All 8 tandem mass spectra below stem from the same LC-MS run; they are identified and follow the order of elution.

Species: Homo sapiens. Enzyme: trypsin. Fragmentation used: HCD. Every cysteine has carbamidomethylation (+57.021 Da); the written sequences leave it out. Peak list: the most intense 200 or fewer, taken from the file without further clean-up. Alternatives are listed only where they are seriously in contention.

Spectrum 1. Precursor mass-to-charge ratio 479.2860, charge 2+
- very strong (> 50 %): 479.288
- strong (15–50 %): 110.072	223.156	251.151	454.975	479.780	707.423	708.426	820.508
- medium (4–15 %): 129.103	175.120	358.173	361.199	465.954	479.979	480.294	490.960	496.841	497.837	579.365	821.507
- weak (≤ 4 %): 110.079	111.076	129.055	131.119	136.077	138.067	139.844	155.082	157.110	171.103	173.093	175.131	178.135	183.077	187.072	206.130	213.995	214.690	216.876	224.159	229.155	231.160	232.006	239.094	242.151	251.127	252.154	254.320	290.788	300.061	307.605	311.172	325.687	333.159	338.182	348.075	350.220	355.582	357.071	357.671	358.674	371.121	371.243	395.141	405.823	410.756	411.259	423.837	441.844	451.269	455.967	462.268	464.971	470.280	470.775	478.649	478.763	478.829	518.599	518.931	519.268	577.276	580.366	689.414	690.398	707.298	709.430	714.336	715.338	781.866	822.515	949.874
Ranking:
* HLQKYLR - 98%
Mods: none; Chemical formula: C44H72N14O10
What each peak is: 175.12: y_1, 451.27: y_3, 579.37: y_4, 707.42: y_5, 820.51: y_6, 410.76: y_6++, 251.15: b_2, 157.11: y_1-H2O, 690.40: y_5-NH3, 361.20: b_3-H2O, 223.16: a_2, 470.28: precursor-H2O++, 470.78: precursor-NH3++, 479.29: precursor++, 242.15: internal LQ, 110.07: immonium H, 136.08: immonium Y, 111.08: immonium H isotope, 224.16: a_2 isotope, 252.15: b_2 isotope, 411.26: y_6++ isotope, 580.37: y_4 isotope, 708.43: y_5 isotope, 709.43: y_5 2nd isotope, 821.51: y_6 isotope, 822.52: y_6 2nd isotope

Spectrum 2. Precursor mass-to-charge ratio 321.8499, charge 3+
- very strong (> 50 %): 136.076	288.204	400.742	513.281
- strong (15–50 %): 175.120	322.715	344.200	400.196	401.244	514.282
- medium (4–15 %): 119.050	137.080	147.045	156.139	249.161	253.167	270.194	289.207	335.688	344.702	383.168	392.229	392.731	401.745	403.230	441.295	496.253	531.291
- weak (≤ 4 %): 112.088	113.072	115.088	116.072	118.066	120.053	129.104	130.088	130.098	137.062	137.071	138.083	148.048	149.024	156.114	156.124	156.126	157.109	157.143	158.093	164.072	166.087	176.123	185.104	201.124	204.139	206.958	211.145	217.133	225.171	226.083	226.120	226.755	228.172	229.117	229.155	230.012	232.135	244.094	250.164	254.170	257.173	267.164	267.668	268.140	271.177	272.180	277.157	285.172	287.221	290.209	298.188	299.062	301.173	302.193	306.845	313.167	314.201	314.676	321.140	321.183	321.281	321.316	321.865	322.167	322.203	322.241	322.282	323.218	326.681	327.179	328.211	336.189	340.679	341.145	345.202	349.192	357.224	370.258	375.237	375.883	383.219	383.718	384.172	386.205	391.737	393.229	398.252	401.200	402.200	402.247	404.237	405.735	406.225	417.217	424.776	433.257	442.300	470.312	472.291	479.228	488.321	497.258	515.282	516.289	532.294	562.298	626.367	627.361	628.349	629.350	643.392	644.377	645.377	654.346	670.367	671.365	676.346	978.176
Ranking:
* YLRQDLR - 99%
Mods: none; Chemical formula: C42H70N14O12
What each peak is: 175.12: y_1, 288.20: y_2, 403.23: y_3, 531.29: y_4, 344.20: y_5++, 400.74: y_6++, 277.16: b_2, 433.26: b_3, 217.13: b_3++, 676.35: b_5, 157.11: y_1-H2O, 158.09: y_1-NH3, 270.19: y_2-H2O, 271.18: y_2-NH3, 386.21: y_3-NH3, 513.28: y_4-H2O, 670.37: y_5-NH3, 335.69: y_5-NH3++, 391.74: y_6-H2O++, 392.23: y_6-NH3++, 249.16: a_2, 244.09: internal QD, 398.25: internal LRQ, 400.20: internal RQD, 112.09: immonium R-NH3, 136.08: immonium Y, 137.08: immonium Y isotope, 138.08: immonium Y 2nd isotope, 176.12: y_1 isotope, 250.16: a_2 isotope, 272.18: y_2-NH3 isotope, 289.21: y_2 isotope, 290.21: y_2 2nd isotope, 336.19: y_5-NH3++ isotope, 344.70: y_5++ isotope, 345.20: y_5++ 2nd isotope, 392.73: y_6-NH3++ isotope, 393.23: y_6-NH3++ 2nd isotope, 401.20: internal RQD isotope, 401.24: y_6++ isotope, 401.75: y_6++ 2nd isotope, 402.20: internal RQD 2nd isotope, 402.25: y_6++ 3rd isotope, 404.24: y_3 isotope, 514.28: y_4-H2O isotope, 515.28: y_4-H2O 2nd isotope, 516.29: y_4-H2O 3rd isotope, 532.29: y_4 isotope, 671.37: y_5-NH3 isotope

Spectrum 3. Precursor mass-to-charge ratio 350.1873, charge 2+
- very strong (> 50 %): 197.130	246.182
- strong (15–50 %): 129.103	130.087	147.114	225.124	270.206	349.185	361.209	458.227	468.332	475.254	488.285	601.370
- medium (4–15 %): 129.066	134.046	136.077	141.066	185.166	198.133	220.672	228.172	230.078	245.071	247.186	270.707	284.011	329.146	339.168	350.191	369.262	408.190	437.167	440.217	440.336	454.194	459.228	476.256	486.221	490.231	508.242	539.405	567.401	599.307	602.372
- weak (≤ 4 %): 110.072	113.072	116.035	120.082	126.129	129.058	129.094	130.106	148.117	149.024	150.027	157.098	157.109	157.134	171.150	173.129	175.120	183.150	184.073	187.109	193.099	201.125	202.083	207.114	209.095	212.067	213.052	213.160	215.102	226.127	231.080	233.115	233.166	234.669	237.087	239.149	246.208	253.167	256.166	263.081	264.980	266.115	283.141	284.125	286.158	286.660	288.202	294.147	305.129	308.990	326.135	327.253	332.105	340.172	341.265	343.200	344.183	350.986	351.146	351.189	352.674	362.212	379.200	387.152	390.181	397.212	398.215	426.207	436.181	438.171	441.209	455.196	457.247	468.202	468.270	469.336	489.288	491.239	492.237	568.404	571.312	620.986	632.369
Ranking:
* [-17.0265]-QLNDVK - 90%
Mods: cyclisation to pyroglutamate on the N-terminus; Chemical formula: C30H50N8O11
What each peak is: 147.11: y_1, 246.18: y_2, 361.21: y_3, 475.25: y_4, 225.12: b_2, 339.17: b_3, 454.19: b_4, 129.10: y_1-H2O, 130.09: y_1-NH3, 228.17: y_2-H2O, 343.20: y_3-H2O, 344.18: y_3-NH3, 457.25: y_4-H2O, 458.23: y_4-NH3, 571.31: y_5-NH3, 286.16: y_5-NH3++, 207.11: b_2-H2O, 436.18: b_4-H2O, 437.17: b_4-NH3, 197.13: a_2, 350.19: precursor++, 187.11: internal DV-CO, 202.08: internal ND-CO, 215.10: internal DV, 230.08: internal ND, 329.15: internal NDV, 130.11: y_1-H2O isotope, 148.12: y_1 isotope, 198.13: a_2 isotope, 226.13: b_2 isotope, 231.08: internal ND isotope, 247.19: y_2 isotope, 286.66: y_5-NH3++ isotope, 340.17: b_3 isotope, 362.21: y_3 isotope, 438.17: b_4-NH3 isotope, 455.20: b_4 isotope, 459.23: y_4-NH3 isotope, 476.26: y_4 isotope

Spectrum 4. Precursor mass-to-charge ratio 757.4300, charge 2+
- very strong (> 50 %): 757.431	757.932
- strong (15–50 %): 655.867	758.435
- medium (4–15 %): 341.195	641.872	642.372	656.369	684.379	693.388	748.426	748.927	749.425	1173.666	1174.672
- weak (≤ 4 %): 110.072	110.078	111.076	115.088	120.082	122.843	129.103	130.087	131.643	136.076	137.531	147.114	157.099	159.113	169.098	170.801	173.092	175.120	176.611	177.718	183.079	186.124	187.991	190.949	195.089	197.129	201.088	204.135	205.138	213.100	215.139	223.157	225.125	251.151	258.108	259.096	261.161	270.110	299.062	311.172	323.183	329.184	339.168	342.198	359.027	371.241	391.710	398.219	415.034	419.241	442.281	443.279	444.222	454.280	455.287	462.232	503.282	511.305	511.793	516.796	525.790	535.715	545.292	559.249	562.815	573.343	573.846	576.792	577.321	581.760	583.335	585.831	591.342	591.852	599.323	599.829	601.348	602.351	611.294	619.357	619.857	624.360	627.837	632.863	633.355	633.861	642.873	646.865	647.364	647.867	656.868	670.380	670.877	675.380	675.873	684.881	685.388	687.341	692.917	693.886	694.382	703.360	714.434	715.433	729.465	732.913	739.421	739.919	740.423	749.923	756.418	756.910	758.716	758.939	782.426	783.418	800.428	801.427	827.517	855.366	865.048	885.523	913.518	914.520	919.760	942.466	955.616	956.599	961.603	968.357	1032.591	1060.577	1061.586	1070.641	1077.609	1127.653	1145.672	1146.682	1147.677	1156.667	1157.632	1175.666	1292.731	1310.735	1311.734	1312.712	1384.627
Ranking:
* ESARDKIIFLHGK - 99%
Mods: none; Chemical formula: C68H112N20O19
What each peak is: 147.11: y_1, 204.14: y_2, 341.20: y_3, 454.28: y_4, 601.35: y_5, 714.43: y_6, 827.52: y_7, 955.62: y_8, 1070.64: y_9, 692.92: y_12++, 444.22: b_4, 559.25: b_5, 687.34: b_6, 800.43: b_7, 913.52: b_8, 1060.58: b_9, 1173.67: b_10, 1310.74: b_11, 655.87: b_11++, 684.38: b_12++, 129.10: y_1-H2O, 130.09: y_1-NH3, 186.12: y_2-H2O, 323.18: y_3-H2O, 270.11: b_3-H2O, 782.43: b_7-H2O, 391.71: b_7-H2O++, 646.87: b_11-H2O++, 675.38: b_12-H2O++, 885.52: a_8, 1032.59: a_9, 1145.67: a_10, 748.43: precursor-H2O++, 757.43: precursor++, 195.09: internal HG, 223.16: internal LH-CO, 251.15: internal LH, 261.16: internal IF, 398.22: internal FLH, 511.31: internal IFLH, 110.07: immonium H, 120.08: immonium F, 111.08: immonium H isotope, 205.14: y_2 isotope, 342.20: y_3 isotope, 455.29: y_4 isotope, 602.35: y_5 isotope, 647.36: b_11-H2O++ isotope, 647.87: b_11-H2O++ 2nd isotope, 656.37: b_11++ isotope, 656.87: b_11++ 2nd isotope, 684.88: b_12++ isotope, 685.39: b_12++ 2nd isotope, 715.43: y_6 isotope, 748.93: precursor-H2O++ isotope, 749.43: precursor-H2O++ 2nd isotope, 749.92: precursor-H2O++ 3rd isotope, 757.93: precursor++ isotope, 758.44: precursor++ 2nd isotope, 758.94: precursor++ 3rd isotope, 801.43: b_7 isotope, 914.52: b_8 isotope, 1061.59: b_9 isotope, 1146.68: a_10 isotope, 1147.68: a_10 2nd isotope, 1174.67: b_10 isotope, 1175.67: b_10 2nd isotope, 1311.73: b_11 isotope

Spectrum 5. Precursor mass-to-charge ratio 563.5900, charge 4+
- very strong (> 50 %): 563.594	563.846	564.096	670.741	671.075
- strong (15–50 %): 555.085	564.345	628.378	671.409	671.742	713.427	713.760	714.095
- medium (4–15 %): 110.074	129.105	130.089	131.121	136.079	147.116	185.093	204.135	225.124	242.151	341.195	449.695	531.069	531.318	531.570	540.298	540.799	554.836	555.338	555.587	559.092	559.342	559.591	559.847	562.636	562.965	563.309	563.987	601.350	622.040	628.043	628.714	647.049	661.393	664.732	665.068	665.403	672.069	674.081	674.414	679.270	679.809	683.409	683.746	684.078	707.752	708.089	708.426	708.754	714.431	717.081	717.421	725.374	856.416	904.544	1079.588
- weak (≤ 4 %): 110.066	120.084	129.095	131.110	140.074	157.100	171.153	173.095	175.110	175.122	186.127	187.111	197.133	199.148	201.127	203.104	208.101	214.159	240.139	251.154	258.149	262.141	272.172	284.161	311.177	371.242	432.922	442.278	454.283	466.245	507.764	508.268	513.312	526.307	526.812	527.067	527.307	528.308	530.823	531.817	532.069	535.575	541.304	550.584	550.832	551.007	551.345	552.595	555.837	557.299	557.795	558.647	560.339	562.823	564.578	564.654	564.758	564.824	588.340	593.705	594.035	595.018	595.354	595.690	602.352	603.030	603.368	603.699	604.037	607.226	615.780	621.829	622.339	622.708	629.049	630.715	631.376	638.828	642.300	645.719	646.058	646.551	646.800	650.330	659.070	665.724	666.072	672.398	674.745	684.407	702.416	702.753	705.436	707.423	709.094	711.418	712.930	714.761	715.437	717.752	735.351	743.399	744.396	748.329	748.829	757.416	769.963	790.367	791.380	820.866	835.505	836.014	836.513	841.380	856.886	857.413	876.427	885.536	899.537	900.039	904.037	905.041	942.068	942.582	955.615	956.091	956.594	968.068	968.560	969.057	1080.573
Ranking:
* LQKVLRESARDKIIFLHGK - 99%
Mods: none; Chemical formula: C102H175N31O26
What each peak is: 147.12: y_1, 204.14: y_2, 341.20: y_3, 454.28: y_4, 601.35: y_5, 955.62: y_8, 757.42: y_13++, 595.02: y_15+++, 628.04: y_16+++, 670.74: y_17+++, 713.43: y_18+++, 242.15: b_2, 513.31: b_9++, 432.92: b_11+++, 712.93: b_12++, 551.01: b_14+++, 899.54: b_15++, 956.09: b_16++, 683.41: b_17+++, 702.42: b_18+++, 130.09: y_1-NH3, 187.11: y_2-NH3, 225.12: b_2-NH3, 214.16: a_2, 559.09: precursor-H2O++++, 559.34: precursor-NH3++++, 563.59: precursor++++, 110.07: immonium H, 120.08: immonium F, 551.35: b_14+++ isotope, 559.59: precursor-NH3++++ isotope, 559.85: precursor-NH3++++ 2nd isotope, 563.85: precursor++++ isotope, 564.10: precursor++++ 2nd isotope, 564.35: precursor++++ 3rd isotope, 595.35: y_15+++ isotope, 595.69: y_15+++ 2nd isotope, 602.35: y_5 isotope, 628.38: y_16+++ isotope, 628.71: y_16+++ 2nd isotope, 629.05: y_16+++ 3rd isotope, 671.08: y_17+++ isotope, 671.41: y_17+++ 2nd isotope, 671.74: y_17+++ 3rd isotope, 683.75: b_17+++ isotope, 684.08: b_17+++ 2nd isotope, 684.41: b_17+++ 3rd isotope, 702.75: b_18+++ isotope, 713.76: y_18+++ isotope, 714.10: y_18+++ 2nd isotope, 714.43: y_18+++ 3rd isotope, 900.04: b_15++ isotope, 956.59: b_16++ isotope

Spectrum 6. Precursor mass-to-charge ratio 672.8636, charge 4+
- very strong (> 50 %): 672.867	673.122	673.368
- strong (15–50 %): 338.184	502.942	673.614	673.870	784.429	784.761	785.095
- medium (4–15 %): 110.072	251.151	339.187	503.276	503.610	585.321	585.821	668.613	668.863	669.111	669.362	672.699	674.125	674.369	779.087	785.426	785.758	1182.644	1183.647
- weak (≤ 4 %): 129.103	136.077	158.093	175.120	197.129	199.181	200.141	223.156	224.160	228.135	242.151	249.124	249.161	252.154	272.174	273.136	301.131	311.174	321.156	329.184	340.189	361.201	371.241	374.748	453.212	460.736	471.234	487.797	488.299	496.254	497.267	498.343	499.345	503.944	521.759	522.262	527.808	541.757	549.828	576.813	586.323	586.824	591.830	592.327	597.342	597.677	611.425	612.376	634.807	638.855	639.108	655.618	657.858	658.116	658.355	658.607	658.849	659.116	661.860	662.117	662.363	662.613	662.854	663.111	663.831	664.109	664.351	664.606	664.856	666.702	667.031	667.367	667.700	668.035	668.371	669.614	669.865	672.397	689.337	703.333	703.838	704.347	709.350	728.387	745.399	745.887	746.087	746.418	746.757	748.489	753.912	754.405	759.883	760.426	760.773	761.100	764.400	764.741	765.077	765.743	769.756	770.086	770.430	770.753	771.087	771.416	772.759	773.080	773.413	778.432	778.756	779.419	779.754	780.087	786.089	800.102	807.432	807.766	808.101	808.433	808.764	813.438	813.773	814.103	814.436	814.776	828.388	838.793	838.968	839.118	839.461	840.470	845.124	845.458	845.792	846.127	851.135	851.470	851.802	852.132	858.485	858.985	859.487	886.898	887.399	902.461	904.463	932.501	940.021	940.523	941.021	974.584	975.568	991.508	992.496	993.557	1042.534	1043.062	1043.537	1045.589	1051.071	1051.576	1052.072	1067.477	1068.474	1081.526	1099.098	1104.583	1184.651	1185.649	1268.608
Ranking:
* HLQKYLRQDLRLIRETGDDYR - 90%
Mods: none; Chemical formula: C117H190N38O35
What each peak is: 175.12: y_1, 338.18: y_2, 453.21: y_3, 753.91: y_12++, 502.94: y_12+++, 770.75: y_18+++, 813.44: y_19+++, 851.14: y_20+++, 251.15: b_2, 1182.64: b_9, 591.83: b_9++, 746.09: b_18+++, 784.43: b_19+++, 158.09: y_1-NH3, 321.16: y_2-NH3, 745.40: y_12-NH3++, 361.20: b_3-H2O, 223.16: a_2, 668.37: precursor-H2O++++, 668.61: precursor-NH3++++, 672.87: precursor++++, 242.15: internal LQ, 110.07: immonium H, 136.08: immonium Y, 224.16: a_2 isotope, 252.15: b_2 isotope, 339.19: y_2 isotope, 340.19: y_2 2nd isotope, 503.28: y_12+++ isotope, 503.61: y_12+++ 2nd isotope, 503.94: y_12+++ 3rd isotope, 592.33: b_9++ isotope, 668.86: precursor-NH3++++ isotope, 669.11: precursor-NH3++++ 2nd isotope, 669.36: precursor-NH3++++ 3rd isotope, 673.12: precursor++++ isotope, 673.37: precursor++++ 2nd isotope, 673.61: precursor++++ 3rd isotope, 746.42: b_18+++ isotope, 746.76: b_18+++ 2nd isotope, 771.09: y_18+++ isotope, 771.42: y_18+++ 2nd isotope, 784.76: b_19+++ isotope, 785.10: b_19+++ 2nd isotope, 785.43: b_19+++ 3rd isotope, 813.77: y_19+++ isotope, 814.10: y_19+++ 2nd isotope, 814.44: y_19+++ 3rd isotope, 851.47: y_20+++ isotope, 851.80: y_20+++ 2nd isotope, 852.13: y_20+++ 3rd isotope, 1183.65: b_9 isotope, 1184.65: b_9 2nd isotope, 1185.65: b_9 3rd isotope

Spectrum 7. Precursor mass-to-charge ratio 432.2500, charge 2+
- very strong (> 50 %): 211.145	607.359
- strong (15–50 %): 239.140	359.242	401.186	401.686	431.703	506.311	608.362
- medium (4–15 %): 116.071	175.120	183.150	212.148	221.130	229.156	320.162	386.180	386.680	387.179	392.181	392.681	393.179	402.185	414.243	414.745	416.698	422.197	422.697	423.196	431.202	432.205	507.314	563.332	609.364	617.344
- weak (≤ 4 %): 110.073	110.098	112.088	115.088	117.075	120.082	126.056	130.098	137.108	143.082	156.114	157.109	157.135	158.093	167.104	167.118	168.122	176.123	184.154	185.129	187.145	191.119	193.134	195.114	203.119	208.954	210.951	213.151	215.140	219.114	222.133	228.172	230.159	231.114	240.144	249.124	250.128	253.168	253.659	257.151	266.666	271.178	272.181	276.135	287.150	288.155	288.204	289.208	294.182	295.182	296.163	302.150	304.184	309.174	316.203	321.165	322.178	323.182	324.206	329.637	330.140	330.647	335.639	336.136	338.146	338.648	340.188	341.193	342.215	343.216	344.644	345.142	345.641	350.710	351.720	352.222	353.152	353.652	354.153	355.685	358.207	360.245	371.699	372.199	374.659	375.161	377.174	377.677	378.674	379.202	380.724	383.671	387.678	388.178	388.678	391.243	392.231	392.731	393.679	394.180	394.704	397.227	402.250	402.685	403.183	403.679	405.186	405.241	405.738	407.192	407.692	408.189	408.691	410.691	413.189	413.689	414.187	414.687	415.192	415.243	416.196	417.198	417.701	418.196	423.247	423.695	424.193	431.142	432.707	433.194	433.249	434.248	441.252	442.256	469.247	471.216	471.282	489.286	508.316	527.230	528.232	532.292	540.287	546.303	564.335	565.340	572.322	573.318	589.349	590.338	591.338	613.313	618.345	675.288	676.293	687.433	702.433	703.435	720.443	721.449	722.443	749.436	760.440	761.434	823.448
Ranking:
* [+42.0106]-TLTFALR - 90%
Mods: acetylation on the N-terminus; Chemical formula: C40H66N10O11
What each peak is: 175.12: y_1, 288.20: y_2, 359.24: y_3, 506.31: y_4, 253.66: y_4++, 607.36: y_5, 304.18: y_5++, 720.44: y_6, 257.15: b_2, 157.11: y_1-H2O, 158.09: y_1-NH3, 271.18: y_2-NH3, 342.22: y_3-NH3, 489.29: y_4-NH3, 589.35: y_5-H2O, 590.34: y_5-NH3, 295.18: y_5-H2O++, 702.43: y_6-H2O, 351.72: y_6-H2O++, 239.14: b_2-H2O, 340.19: b_3-H2O, 116.07: a_1, 229.16: a_2, 423.25: precursor-H2O++, 157.14: internal AL-CO, 185.13: internal AL, 187.15: internal LT-CO, 191.12: internal FA-CO, 215.14: internal LT, 219.11: internal FA, 221.13: internal TF-CO, 231.11: internal TF-H2O, 249.12: internal TF, 302.15: internal TFA-H2O, 320.16: internal TFA, 433.25: internal LTFA, 112.09: immonium R-NH3, 120.08: immonium F, 117.08: a_1 isotope, 176.12: y_1 isotope, 222.13: internal TF-CO isotope, 230.16: a_2 isotope, 240.14: b_2-H2O isotope, 250.13: internal TF isotope, 272.18: y_2-NH3 isotope, 289.21: y_2 isotope, 321.17: internal TFA isotope, 341.19: b_3-H2O isotope, 343.22: y_3-NH3 isotope, 352.22: y_6-H2O++ isotope, 360.25: y_3 isotope, 434.25: internal LTFA isotope, 507.31: y_4 isotope, 508.32: y_4 2nd isotope, 591.34: y_5-NH3 isotope, 608.36: y_5 isotope, 609.36: y_5 2nd isotope, 703.44: y_6-H2O isotope, 721.45: y_6 isotope

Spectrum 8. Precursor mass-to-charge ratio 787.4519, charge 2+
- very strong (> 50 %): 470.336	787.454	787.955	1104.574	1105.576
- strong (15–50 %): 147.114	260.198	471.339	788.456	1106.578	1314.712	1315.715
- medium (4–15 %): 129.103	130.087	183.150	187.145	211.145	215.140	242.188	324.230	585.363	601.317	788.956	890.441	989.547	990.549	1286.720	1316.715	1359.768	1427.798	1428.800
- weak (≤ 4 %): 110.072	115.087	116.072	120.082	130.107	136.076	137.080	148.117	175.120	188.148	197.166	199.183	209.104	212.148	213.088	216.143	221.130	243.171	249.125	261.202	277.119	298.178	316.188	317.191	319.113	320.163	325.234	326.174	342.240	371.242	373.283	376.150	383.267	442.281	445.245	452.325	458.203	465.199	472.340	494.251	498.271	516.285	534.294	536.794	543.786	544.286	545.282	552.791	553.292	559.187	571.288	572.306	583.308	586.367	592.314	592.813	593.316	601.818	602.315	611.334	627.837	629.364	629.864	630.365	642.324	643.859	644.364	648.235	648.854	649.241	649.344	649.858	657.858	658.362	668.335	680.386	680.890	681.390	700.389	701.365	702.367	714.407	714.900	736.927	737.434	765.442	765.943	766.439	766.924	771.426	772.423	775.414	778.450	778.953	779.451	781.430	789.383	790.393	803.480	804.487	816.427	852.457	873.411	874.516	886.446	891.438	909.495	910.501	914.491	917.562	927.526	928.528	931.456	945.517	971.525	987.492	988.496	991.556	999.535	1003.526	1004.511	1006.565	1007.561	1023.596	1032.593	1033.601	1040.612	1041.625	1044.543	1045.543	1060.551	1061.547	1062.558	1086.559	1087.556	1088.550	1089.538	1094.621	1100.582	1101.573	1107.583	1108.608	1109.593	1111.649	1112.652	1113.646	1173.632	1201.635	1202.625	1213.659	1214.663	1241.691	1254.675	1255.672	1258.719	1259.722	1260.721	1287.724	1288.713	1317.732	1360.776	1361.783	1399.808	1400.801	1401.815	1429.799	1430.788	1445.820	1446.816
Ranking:
* TLTFALRADDPLLK - 99%
Mods: none; Chemical formula: C72H120N18O21
What each peak is: 147.11: y_1, 260.20: y_2, 373.28: y_3, 470.34: y_4, 585.36: y_5, 700.39: y_6, 771.43: y_7, 927.53: y_8, 1040.61: y_9, 1111.65: y_10, 1258.72: y_11, 1359.77: y_12, 680.39: y_12++, 736.93: y_13++, 215.14: b_2, 316.19: b_3, 534.29: b_5, 803.48: b_7, 874.52: b_8, 989.55: b_9, 1104.57: b_10, 552.79: b_10++, 1201.64: b_11, 601.32: b_11++, 1314.71: b_12, 657.86: b_12++, 1427.80: b_13, 714.41: b_13++, 129.10: y_1-H2O, 130.09: y_1-NH3, 242.19: y_2-H2O, 243.17: y_2-NH3, 452.33: y_4-H2O, 910.50: y_8-NH3, 1023.60: y_9-NH3, 1094.62: y_10-NH3, 1241.69: y_11-NH3, 298.18: b_3-H2O, 445.25: b_4-H2O, 516.29: b_5-H2O, 629.36: b_6-H2O, 1086.56: b_10-H2O, 543.79: b_10-H2O++, 592.31: b_11-H2O++, 648.85: b_12-H2O++, 649.34: b_12-NH3++, 187.15: a_2, 1173.63: a_11, 1286.72: a_12, 1399.81: a_13, 778.45: precursor-H2O++, 787.45: precursor++, 183.15: internal PL-CO, 211.15: internal PL, 213.09: internal DP, 221.13: internal TF-CO, 249.13: internal TF, 320.16: internal TFA, 324.23: internal PLL, 326.17: internal DPL, 458.20: internal RADD, 120.08: immonium F, 130.11: y_1-H2O isotope, 148.12: y_1 isotope, 188.15: a_2 isotope, 212.15: internal PL isotope, 216.14: b_2 isotope, 261.20: y_2 isotope, 317.19: b_3 isotope, 325.23: internal PLL isotope, 471.34: y_4 isotope, 472.34: y_4 2nd isotope, 544.29: b_10-H2O++ isotope, 553.29: b_10++ isotope, 586.37: y_5 isotope, 592.81: b_11-H2O++ isotope, 593.32: b_11-H2O++ 2nd isotope, 601.82: b_11++ isotope, 602.32: b_11++ 2nd isotope, 630.37: b_6-H2O isotope, 658.36: b_12++ isotope, 680.89: y_12++ isotope, 681.39: y_12++ 2nd isotope, 737.43: y_13++ isotope, 772.42: y_7 isotope, 778.95: precursor-H2O++ isotope, 779.45: precursor-H2O++ 2nd isotope, 787.96: precursor++ isotope, 788.46: precursor++ 2nd isotope, 788.96: precursor++ 3rd isotope, 804.49: b_7 isotope, 928.53: y_8 isotope, 990.55: b_9 isotope, 991.56: b_9 2nd isotope, 1087.56: b_10-H2O isotope, 1088.55: b_10-H2O 2nd isotope, 1105.58: b_10 isotope, 1106.58: b_10 2nd isotope, 1107.58: b_10 3rd isotope, 1112.65: y_10 isotope, 1113.65: y_10 2nd isotope, 1259.72: y_11 isotope, 1260.72: y_11 2nd isotope, 1287.72: a_12 isotope, 1315.72: b_12 isotope, 1316.72: b_12 2nd isotope, 1360.78: y_12 isotope, 1361.78: y_12 2nd isotope, 1400.80: a_13 isotope, 1401.82: a_13 2nd isotope, 1428.80: b_13 isotope, 1429.80: b_13 2nd isotope